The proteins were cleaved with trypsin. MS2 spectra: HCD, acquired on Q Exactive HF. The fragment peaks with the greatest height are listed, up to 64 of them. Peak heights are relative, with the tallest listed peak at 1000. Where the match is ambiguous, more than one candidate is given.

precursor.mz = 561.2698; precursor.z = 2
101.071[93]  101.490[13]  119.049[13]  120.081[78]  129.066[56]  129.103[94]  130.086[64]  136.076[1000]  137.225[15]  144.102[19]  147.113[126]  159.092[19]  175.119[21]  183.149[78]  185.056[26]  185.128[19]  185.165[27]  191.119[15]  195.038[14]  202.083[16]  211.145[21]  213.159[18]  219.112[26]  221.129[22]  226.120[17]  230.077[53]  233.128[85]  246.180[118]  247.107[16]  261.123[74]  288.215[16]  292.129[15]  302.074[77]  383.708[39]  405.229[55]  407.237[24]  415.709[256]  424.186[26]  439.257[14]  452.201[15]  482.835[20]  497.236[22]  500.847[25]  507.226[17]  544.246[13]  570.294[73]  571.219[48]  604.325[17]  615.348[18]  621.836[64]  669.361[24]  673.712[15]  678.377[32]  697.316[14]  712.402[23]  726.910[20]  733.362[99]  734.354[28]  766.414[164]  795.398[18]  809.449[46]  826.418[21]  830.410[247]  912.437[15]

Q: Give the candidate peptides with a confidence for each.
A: GAYPYYM(ox)LK (almost certain)

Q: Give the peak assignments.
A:
ion	m/z
a2	101.071
b2	129.066
y1-H2O	129.103
y1-NH3	130.086
Y immonium	136.076
y1	147.113
internal YP-CO	233.128
internal YP	261.123
b3	292.129
y6-CH4SO(2+)	383.708
y3	407.237
y6(2+)	415.709
internal YPY	424.186
y7(2+)	497.236
y4	570.294
internal PYYM(ox)	571.219
y5-CH4SO	669.361
y5	733.362
y6-CH4SO	766.414
y6	830.410

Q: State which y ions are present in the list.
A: y1, y3, y4, y5, y6 and y7.